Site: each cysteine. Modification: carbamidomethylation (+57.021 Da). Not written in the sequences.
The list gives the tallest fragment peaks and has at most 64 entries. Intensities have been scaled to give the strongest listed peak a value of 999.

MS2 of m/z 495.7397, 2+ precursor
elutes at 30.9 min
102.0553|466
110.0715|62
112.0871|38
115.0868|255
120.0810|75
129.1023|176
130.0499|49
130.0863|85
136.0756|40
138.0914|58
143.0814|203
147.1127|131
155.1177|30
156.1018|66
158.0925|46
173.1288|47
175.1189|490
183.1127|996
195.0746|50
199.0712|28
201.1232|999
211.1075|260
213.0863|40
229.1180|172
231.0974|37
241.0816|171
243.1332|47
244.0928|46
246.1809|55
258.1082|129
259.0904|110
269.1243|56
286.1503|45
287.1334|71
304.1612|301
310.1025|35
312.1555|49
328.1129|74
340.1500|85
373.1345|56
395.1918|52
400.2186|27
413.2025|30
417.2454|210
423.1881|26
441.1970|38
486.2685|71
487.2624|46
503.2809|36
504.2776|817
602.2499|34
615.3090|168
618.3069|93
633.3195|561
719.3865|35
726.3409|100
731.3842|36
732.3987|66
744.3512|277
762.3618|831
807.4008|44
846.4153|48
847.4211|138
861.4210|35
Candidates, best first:
* EVEESLER (99%)
PTMs: none | Precursor mass error: -1.7 ppm | Species: Homo sapiens | Measured neutral mass: 989.465 Da
Explained peaks:
y1	175.1189
y2	304.1612
y3	417.2454
y4	504.2776
y5	633.3195
y6	762.3618
b2	229.1180
y1-NH3	158.0925
y2-H2O	286.1503
y2-NH3	287.1334
y3-NH3	400.2186
y4-H2O	486.2685
y5-H2O	615.3090
y6-H2O	744.3512
b2-H2O	211.1075
b3-H2O	340.1500
a1	102.0553
a2	201.1232
int EE-CO	231.0974
int EE-H2O	241.0816
int LE	243.1332
int EE	259.0904
imm(R-NH3)	112.0871

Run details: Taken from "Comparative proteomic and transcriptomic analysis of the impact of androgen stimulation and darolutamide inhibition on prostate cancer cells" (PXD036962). Sample: Homo sapiens. Sample conditions: strain: VCaP; material: prostate cancer cell line. Digestion enzyme: trypsin. Acquired on Q Exactive Plus with HCD.